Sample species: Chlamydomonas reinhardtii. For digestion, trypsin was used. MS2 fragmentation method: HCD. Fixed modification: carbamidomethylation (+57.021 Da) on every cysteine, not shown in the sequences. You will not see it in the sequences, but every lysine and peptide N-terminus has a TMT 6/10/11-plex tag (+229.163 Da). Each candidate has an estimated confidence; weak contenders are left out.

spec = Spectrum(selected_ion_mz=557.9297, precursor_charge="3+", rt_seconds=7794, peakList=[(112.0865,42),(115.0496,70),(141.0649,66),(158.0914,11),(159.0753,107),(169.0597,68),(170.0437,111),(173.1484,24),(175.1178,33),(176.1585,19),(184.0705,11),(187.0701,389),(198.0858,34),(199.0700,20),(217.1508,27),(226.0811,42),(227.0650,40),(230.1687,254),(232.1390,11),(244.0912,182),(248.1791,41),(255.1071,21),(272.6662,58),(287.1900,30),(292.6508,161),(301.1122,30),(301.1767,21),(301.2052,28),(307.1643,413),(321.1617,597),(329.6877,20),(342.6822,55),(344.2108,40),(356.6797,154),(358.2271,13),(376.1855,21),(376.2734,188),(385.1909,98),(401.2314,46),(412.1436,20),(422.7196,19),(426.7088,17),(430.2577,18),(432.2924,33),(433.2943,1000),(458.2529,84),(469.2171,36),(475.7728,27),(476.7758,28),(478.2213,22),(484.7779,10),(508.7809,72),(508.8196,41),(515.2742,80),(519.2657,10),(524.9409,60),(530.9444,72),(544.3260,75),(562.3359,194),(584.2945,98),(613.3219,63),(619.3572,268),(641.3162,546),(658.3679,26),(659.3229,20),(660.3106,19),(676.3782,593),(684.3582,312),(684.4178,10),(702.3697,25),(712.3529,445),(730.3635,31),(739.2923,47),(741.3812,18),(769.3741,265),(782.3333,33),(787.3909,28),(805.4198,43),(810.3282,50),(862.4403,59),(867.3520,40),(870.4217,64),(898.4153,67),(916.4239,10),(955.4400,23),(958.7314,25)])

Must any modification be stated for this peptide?
Yes, the following: phosphorylation on S6.

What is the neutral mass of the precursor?
M = (m/z − 1.00728) × 3 = 1670.767 Da.

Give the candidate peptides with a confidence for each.
GGGGGS[+79.9663]GAGEGGEGK
Probability: 0.99

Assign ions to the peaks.
ion	m/z
internal GG	115.0496
internal GE-CO	159.0753
internal GE-H2O	169.0597
internal GE	187.0701
y2++	217.1508
internal GEG-H2O	226.0811
whole tag	230.1687
internal GEG	244.0912
y3-H2O++	272.6662
b1	287.1900
internal GEGG	301.1122
y4-H2O++	301.1767
y5-H2O++	329.6877
b2	344.2108
y1	376.2734
b3	401.2314
y7-H2O++	422.7196
a4	430.2577
y2	433.2943
b4	458.2529
b5	515.2742
y3-H2O	544.3260
y3	562.3359
b6-H3PO4	584.2945
y4	619.3572
b7-H3PO4	641.3162
y5-H2O	658.3679
y5	676.3782
b8-H3PO4	712.3529
b7	739.2923
b9-H3PO4	769.3741
a8	782.3333
y6	805.4198
b8	810.3282
y7	862.4403
b9	867.3520
b10-H3PO4	898.4153
b11-H3PO4	955.4400

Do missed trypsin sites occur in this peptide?
None.

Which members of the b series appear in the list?
b1, b2, b3, b4, b5, b7, b8 and b9.

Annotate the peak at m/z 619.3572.
m/z 619.3572 is y4: the last 4 residues (GEGK), charge 1+.

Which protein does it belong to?
Uncharacterized protein (CHLRE_01g032150v5, A0A2K3E6T1), residues 714 to 728.